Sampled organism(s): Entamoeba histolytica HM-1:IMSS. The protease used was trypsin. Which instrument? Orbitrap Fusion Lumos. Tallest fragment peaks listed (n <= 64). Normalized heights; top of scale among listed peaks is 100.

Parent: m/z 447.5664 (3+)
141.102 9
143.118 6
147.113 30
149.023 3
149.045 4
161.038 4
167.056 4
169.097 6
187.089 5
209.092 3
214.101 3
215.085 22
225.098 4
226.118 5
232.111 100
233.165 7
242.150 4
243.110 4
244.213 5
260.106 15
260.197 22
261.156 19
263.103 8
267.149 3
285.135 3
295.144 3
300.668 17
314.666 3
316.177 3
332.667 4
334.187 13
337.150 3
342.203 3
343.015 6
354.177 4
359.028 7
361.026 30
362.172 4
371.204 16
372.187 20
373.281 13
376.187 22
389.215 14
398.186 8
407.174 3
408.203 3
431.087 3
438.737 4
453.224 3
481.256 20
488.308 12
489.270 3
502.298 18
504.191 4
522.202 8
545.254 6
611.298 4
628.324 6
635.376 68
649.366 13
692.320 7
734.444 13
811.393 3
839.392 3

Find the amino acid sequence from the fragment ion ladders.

The neutral mass of the precursor (m/z 447.5664, 3+) is 1339.677 Da.

Stepping through the y ions from the C-terminus, beginning from water plus a proton (19.018):
y1 147.113: +128.095 = K
y2 261.156: +114.043 = N
y3 389.215: +128.059 = Q
y4 502.298: +113.083 = L/I
y5 649.366: +147.068 = F
Final y -> MH+: 691.32 = a stretch that the mass alone does not identify

We read the b series from the N-terminus, starting from a proton (1.007):
b(n) 398.186: +397.179 = a stretch that the mass alone does not identify
b(n) 545.254: +147.068 = F
b(n) 692.320: +147.066 = F
b(n) 839.392: +147.072 = F

That gives <gap 397.179>FFFLQNK; these steps do not settle the rest. Any L could be I.

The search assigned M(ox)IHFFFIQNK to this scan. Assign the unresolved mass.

M(ox)IH accounts for the 397.179 gap (calc. 397.178).
Its calculated mass is 1339.675 Da, and the precursor gives 1339.677.

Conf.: 0.99
Peak annotations: y1 147.11; y2 261.16; y3 389.22; y4 502.30; y5 649.37; b3 398.19; b4 545.25; b5 692.32; b6 839.39; y3-H2O 371.20; y3-NH3 372.19; b3-CH4SO 334.19; b4-CH4SO 481.26; b5-CH4SO 628.32; a6 811.39
Likely also present: C(cam)VFDILK (2+, m/z 447.74): b2 260.11; y2 260.20; y3 373.28; b3 407.17; y4 488.31; b4 522.20; y5 635.38; y6 734.44